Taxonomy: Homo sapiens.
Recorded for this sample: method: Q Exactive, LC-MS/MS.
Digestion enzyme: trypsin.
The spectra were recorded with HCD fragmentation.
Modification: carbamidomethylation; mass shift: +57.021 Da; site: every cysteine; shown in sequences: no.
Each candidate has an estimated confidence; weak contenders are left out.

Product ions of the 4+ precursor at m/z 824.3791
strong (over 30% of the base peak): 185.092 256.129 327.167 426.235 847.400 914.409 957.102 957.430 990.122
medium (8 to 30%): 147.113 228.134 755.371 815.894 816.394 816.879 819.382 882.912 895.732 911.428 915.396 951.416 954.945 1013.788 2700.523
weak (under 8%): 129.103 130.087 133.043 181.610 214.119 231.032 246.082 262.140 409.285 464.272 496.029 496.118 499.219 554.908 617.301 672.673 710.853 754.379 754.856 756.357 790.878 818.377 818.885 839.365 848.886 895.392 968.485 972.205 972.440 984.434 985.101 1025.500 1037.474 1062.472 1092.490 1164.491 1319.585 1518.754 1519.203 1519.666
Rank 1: (ac)-AAAAVQGGRSGGSGGCSGAGGASNCGTGSGRSGLLDK
Assignment confidence: strong
Elemental formula: C126H212N48O52S2; Error: +0.3 ppm; Intensity explained: 72%; Cleavages seen: 16 of 36; Protein's organism: Homo sapiens
Ions assigned: 129.10 y1-H2O | 130.09 y1-NH3 | 133.04 imm. C(cam) | 147.11 y1 | 185.09 b2 | 214.12 internal AAA | 228.13 a3 | 256.13 b3 | 262.14 y2 | 327.17 b4 | 426.24 b5 | 754.86 y15(2+) | 818.89 y17(2+) | 847.40 y18(2+) | 882.91 y19(2+) | 895.39 y30(3+) | 895.73 y30(3+) isotope | 911.43 y20(2+) | 914.41 y31(3+) | 954.95 y21(2+) | 957.10 y32(3+) | 957.43 y32(3+) isotope | 968.49 b11 | 990.12 y33(3+) | 1013.79 y34(3+) | 1025.50 b12 | 1037.47 y35(3+)